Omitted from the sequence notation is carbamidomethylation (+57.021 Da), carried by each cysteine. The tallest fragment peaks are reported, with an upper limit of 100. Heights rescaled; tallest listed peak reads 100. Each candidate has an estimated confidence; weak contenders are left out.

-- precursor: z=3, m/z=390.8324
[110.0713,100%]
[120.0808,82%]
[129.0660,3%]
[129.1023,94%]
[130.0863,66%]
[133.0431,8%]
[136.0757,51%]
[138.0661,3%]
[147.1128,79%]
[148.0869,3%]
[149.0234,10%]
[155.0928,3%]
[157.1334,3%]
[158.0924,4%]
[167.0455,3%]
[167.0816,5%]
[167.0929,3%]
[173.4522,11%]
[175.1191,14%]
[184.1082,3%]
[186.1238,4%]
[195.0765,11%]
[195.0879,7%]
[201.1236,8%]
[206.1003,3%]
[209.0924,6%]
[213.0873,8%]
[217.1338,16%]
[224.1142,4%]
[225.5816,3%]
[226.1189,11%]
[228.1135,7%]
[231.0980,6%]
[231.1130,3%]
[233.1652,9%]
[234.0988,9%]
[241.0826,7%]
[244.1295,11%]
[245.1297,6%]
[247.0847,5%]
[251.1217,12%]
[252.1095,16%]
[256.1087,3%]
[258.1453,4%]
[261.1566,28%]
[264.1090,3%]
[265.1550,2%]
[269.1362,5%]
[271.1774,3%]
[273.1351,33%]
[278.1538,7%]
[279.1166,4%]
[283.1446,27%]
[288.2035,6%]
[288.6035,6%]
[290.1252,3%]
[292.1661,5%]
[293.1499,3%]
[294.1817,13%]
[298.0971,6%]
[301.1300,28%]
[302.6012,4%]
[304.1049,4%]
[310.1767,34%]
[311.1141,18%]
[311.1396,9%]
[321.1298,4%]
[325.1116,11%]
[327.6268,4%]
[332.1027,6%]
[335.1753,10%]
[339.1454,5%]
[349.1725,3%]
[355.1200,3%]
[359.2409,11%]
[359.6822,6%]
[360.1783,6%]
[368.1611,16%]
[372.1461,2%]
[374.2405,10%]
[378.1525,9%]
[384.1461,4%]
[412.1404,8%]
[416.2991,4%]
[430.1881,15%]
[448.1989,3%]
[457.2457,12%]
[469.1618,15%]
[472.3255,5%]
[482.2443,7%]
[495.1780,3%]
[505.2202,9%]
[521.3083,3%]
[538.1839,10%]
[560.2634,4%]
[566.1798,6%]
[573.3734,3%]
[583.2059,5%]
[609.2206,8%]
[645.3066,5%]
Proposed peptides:
1. GGHCGNMFYK (near certain)
Modifications: only the fixed ones; Matched intensity: 56%; Cleavages seen: 7 of 9; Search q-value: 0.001; From protein: Serine/threonine protein kinase (HMPREF0397_2114, D5RFX9)
Peak assignments: 110.07 immonium H, 129.10 y1-H2O, 120.08 immonium F, 147.11 y1, 130.09 y1-NH3, 136.08 immonium Y, 310.18 y2, 283.14 internal-FY-CO, 252.11 b3, 469.16 b5, 457.25 y3, 251.12 internal-MF-CO, 234.10 b3-H2O, 311.14 internal-FY, 133.04 immonium C(cam), 412.14 b4, 195.09 internal-GH, 566.18 b6-NH3, 298.10 internal-HC, 332.10 internal-CGN, 292.17 y2-H2O, 583.21 b6, 224.11 a3, 279.12 internal-MF, 384.15 a4, 167.09 internal-GH-CO, 355.12 internal-GHC, 293.15 y2-NH3

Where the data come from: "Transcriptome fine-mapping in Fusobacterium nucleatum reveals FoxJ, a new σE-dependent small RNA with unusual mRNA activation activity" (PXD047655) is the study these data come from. This one is from Fusobacterium nucleatum subsp. nucleatum ATCC 23726. Sample conditions: strain: ATCC 23726; material: cells; genome: NZ_CP028109.1. The protease used was trypsin. The spectra come from Orbitrap Fusion, and fragmentation was by HCD.